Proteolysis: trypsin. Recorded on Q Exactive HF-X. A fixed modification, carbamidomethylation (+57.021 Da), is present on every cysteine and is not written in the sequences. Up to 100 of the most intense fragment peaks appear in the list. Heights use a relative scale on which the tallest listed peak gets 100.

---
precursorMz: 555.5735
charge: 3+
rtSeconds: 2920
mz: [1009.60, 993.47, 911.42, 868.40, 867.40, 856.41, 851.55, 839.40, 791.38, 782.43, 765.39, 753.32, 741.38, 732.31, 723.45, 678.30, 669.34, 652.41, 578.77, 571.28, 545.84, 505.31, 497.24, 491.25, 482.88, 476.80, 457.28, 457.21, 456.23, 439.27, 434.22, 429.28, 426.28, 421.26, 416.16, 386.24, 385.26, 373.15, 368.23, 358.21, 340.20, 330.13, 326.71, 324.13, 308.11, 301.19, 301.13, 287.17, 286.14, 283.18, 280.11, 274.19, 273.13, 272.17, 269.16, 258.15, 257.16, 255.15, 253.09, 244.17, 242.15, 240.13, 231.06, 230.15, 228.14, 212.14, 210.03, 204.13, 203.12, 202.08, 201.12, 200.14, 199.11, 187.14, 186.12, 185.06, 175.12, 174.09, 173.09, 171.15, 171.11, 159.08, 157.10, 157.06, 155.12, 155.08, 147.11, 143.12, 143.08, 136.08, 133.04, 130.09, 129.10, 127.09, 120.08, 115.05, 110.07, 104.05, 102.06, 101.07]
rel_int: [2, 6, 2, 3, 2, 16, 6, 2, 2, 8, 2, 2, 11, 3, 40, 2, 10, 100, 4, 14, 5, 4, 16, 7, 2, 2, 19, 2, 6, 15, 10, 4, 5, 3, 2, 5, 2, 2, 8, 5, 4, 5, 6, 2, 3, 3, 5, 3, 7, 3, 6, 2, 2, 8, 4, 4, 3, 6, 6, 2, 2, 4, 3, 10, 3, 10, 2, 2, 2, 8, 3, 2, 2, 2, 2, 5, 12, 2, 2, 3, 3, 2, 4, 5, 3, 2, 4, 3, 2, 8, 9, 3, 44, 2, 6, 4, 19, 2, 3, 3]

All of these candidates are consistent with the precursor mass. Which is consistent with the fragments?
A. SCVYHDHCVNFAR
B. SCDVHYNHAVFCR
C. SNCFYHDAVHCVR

C fits best.

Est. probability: 99%
Annotated peaks: H immonium 110.07 | y8²⁺ 497.24 | y7 856.41 | y4 571.28 | y1 175.12 | y6 741.38 | y3 434.22 | C(cam) immonium 133.04 | b2 202.08 | Y immonium 136.08 | y4²⁺ 286.14 | F immonium 120.08 | y8 993.47 | b2-NH3 185.06 | y9²⁺ 578.77 | y2-NH3 257.16 | int(YHD) 416.16 | int(HDA) 324.13 | y2 274.19 | a2 174.09